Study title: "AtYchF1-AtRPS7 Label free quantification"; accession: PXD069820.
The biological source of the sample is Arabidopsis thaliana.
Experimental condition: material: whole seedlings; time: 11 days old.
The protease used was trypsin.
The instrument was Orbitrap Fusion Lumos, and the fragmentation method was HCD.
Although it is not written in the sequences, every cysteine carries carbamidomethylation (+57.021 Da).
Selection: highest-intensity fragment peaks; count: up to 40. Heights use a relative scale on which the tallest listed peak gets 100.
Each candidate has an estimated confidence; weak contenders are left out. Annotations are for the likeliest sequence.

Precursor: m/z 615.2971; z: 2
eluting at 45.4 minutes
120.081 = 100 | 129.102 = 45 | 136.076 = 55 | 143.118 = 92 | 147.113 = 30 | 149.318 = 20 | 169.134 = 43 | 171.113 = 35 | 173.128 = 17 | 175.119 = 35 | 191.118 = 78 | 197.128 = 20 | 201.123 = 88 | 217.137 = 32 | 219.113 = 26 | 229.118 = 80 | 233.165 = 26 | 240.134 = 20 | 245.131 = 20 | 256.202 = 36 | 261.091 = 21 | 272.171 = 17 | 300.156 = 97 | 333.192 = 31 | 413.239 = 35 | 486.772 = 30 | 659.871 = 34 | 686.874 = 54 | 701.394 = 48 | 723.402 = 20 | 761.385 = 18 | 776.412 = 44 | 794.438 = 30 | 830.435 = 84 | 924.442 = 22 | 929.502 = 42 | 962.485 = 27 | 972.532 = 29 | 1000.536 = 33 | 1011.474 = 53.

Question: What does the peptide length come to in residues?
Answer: Number of residues: 10.

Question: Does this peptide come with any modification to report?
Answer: No modification to report.

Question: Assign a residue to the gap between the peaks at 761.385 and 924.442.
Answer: The two peaks differ by 163.057; this matches tyrosine (Y), residue mass 163.063.

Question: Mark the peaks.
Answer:
m/z 147.113: y1
m/z 333.192: y2
m/z 761.385: y6
m/z 924.442: y7
m/z 1011.474: y8
m/z 219.113: b2
m/z 129.102: y1-H2O
m/z 191.118: a2
m/z 120.081: imm(F)
m/z 136.076: imm(Y)

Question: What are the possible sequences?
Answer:
1. AFSYDDVVWK - very strong

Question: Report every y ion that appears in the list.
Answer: y1, y2, y6, y7 and y8.

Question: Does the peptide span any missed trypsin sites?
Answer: Zero.

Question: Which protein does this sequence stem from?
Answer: Octanoyltransferase LIP2, mitochondrial (LIP2, Q9SXP7), residues 213 to 222.